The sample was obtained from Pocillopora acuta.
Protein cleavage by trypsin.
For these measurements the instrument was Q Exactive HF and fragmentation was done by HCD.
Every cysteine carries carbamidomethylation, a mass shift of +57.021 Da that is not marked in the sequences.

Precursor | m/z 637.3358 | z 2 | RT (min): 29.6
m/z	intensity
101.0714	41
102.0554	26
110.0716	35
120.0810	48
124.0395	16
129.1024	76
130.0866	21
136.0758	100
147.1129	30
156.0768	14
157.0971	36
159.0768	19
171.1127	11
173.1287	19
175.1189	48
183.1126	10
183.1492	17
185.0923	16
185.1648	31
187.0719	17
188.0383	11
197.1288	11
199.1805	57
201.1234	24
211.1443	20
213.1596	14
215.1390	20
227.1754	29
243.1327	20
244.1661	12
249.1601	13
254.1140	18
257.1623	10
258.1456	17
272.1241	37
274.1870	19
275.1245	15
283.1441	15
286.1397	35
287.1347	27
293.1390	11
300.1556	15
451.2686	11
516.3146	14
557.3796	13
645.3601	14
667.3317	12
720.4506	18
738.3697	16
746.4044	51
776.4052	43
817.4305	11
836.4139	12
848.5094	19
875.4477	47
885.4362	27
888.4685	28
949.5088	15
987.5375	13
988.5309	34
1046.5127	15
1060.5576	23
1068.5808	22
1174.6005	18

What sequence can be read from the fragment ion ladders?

The precursor at m/z 637.3358, charge 2+, has a neutral mass of 1272.657 Da.

We read the y series from the C-terminus, starting from water plus a proton (19.018):
y1 175.1189: +156.1011 = R
y2 274.1870: +99.0681 = V
y4 516.3146: +242.1276 = perhaps E + L/I, or K + N (order unknown)
y5 645.3601: +129.0455 = E
y6 746.4044: +101.0443 = T
y7 875.4477: +129.0433 = E
y8 988.5309: +113.0832 = L/I
y 1174.6005: +186.0696 = perhaps W, or A + D, or E + G (order unknown)
The whole peptide (MH+) lies 99.06 above the last y ion, matching V

b ladder, starting at 1.007 for a proton, read from the N-terminus:
b 157.0971: +156.0898 = perhaps R, or G + V (order unknown)
b 286.1397: +129.0426 = E

b 157.0971 plus y 1174.6005 differs from the neutral mass plus two protons by 57.03 = G

Result: VGELETE{242.1276}VR, incomplete where a mass is shown. Any L could be I.

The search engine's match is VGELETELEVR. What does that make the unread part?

- LE: calculated 242.127, observed 242.1276
The whole peptide comes to 1272.656 Da, against 1272.657 measured.

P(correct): 0.99
Peaks accounted for:
a2	129.1024
y6	746.4044
y1	175.1189
y7	875.4477
b2	157.0971
b3	286.1397
y8	988.5309
imm E	102.0554
y2	274.1870
y10	1174.6005
a3	258.1456
internal GEL	300.1556
y5	645.3601
y4	516.3146
y2-NH3	257.1623